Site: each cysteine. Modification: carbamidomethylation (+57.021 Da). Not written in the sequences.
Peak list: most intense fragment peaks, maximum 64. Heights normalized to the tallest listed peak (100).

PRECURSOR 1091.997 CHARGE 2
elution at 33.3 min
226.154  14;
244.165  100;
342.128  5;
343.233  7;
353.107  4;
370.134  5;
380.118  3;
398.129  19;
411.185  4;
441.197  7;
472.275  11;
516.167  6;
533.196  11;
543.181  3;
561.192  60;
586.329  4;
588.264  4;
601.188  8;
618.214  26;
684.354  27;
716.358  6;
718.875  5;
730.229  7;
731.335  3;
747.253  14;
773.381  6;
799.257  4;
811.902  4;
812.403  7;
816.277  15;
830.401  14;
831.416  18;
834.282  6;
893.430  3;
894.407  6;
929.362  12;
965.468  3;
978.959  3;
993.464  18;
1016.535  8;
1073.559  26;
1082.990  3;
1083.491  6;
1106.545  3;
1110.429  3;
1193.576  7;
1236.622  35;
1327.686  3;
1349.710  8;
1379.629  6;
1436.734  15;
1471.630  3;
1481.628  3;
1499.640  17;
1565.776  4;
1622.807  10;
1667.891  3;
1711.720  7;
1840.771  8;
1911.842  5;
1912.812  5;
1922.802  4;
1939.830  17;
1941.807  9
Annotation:
244.17  y2
343.23  y3
472.28  y4
684.35  y6
831.42  y7
1016.54  y9
1073.56  y10
1236.62  y11
1349.71  y12
1436.73  y13
718.88  y13 2+
1565.78  y14
1622.81  y15
811.90  y15 2+
893.43  y16 2+
978.96  y18 2+
398.13  b4
561.19  b5
618.21  b6
747.25  b7
834.28  b8
1110.43  b10
1499.64  b14
1711.72  b16
1840.77  b17
1939.83  b18
226.15  y2-H2O
380.12  b4-H2O
543.18  b5-H2O
601.19  b6-NH3
730.23  b7-NH3
816.28  b8-H2O
929.36  b9-H2O
1481.63  b14-H2O
1922.80  b18-NH3
370.13  a4
533.20  a5
1911.84  a18
1082.99  precursor-H2O 2+
1083.49  precursor-NH3 2+
342.13  internal PDE
441.20  internal PDEV
812.40  y15 2+ iso1
First choice: [Gln->pyro-Glu]-QDGNYGESIYGGKFPDEVPK, probability 0.99
Formula: C98H139N23O34 | Calculated monoisotopic mass: 2181.9855 Da | Explained intensity: 83% | Cleavages seen: 14 of 19 | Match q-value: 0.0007 | Neutral mass: 2181.979 Da

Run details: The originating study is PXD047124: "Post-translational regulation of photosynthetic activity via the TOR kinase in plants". Species sampled: Nicotiana benthamiana. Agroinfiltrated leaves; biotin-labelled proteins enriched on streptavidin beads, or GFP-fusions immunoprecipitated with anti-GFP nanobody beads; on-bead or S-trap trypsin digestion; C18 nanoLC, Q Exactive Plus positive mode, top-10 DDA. The protease used was trypsin. These are HCD spectra.